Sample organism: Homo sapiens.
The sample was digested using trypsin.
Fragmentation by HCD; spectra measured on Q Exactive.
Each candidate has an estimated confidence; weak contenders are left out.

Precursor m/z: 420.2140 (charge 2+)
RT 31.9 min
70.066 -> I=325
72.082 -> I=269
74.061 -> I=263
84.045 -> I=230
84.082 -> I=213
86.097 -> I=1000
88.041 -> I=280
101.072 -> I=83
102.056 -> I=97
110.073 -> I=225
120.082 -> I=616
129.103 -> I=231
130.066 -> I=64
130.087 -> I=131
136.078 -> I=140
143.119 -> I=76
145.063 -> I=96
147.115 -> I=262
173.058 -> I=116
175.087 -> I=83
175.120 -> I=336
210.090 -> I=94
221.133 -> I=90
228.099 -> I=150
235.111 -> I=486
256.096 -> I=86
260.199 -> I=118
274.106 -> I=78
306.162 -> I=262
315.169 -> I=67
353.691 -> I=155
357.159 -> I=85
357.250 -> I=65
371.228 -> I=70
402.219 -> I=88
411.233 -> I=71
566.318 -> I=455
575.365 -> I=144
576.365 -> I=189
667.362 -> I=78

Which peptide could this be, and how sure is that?
DGTFLMR
Confidence: very likely, 85%
Close rivals: nothing close

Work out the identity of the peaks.
74.061 = Imm-T; 86.097 = Imm-L/I; 88.041 = a1; 120.082 = Imm-F; 145.063 = a2; 173.058 = b2; 175.120 = y1; 256.096 = b3-H2O; 274.106 = b3; 306.162 = y2; 353.691 = y6-H2O 2+; 402.219 = y3-NH3; 566.318 = y4; 667.362 = y5

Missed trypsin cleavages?
The peptide contains none.

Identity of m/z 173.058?
The signal at m/z 173.058 is annotated b2: the first 2 residues (DG), charge 1+.

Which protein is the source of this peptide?
Protein O-glucosyltransferase 3 (POGLUT3, Q7Z4H8), residues 97 to 103.

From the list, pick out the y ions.
y1, y2, y4 and y5.